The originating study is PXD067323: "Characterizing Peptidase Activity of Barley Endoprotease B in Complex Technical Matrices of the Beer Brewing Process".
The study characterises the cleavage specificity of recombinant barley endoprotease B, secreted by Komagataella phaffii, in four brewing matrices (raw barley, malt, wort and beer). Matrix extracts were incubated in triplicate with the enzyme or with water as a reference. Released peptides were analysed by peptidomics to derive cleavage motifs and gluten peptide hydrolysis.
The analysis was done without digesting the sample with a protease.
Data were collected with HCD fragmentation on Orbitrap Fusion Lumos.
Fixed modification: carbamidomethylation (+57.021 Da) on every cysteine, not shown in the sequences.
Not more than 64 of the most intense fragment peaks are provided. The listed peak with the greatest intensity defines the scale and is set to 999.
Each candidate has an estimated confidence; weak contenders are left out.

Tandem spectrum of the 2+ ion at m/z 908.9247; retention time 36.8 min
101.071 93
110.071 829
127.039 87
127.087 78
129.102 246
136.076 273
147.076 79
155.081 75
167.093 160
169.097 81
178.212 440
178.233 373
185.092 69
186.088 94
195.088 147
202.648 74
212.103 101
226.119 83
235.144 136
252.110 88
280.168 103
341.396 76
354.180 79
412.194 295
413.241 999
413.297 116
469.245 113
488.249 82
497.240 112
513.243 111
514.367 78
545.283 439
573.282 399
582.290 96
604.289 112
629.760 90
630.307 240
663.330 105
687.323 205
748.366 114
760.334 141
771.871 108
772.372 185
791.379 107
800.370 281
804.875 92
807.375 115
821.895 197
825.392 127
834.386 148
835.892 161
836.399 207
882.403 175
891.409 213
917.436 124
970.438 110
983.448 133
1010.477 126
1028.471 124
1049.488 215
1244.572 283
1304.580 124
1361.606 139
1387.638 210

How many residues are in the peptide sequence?
It has 21 residues.

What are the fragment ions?
147.076 -> y2 +AG | 412.194 -> y5 +HGA | 513.243 -> y6 +T | 825.392 -> y10 | 882.403 -> y11 +G | 983.448 -> y12 +T | 1244.572 -> y15 +GGF | 804.875 -> y19^2+ | 573.282 -> b6 | 630.307 -> b7 +G | 687.323 -> b8 +G | 834.386 -> b9 +F | 1049.488 -> b12 +TGG | 1304.580 -> b15 +PTG | 771.871 -> b17^2+ +TH | 800.370 -> b18^2+ +G | 835.892 -> b19^2+ +A | 807.375 -> y10-H2O | 917.436 -> b10-H2O | 1387.638 -> b16-H2O | 791.379 -> b18-H2O^2+ | 280.168 -> a3 | 545.283 -> a6 | 127.087 -> int(GP-CO) | 155.081 -> int(GP) | 167.093 -> int(GH-CO) | 195.088 -> int(GH) | 212.103 -> int(GGP) | 252.110 -> int(GHG) | 101.071 -> imm(Q) | 110.071 -> imm(H) | 772.372 -> b17^2+ isotope | 836.399 -> b19^2+ isotope

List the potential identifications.
- [-17.0265]-QPVAGHGGFTGGPTGTHGAAG (99%)

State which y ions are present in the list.
y2, y5, y6, y10, y11, y12, y15 and y19.

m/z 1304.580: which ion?
That's b15 at m/z 1304.580, in other words the first 15 residues (QPVAGHGGFTGGPTG), charge 1+.

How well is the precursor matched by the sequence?
The expected m/z is 908.9217, making the error +3.3 ppm.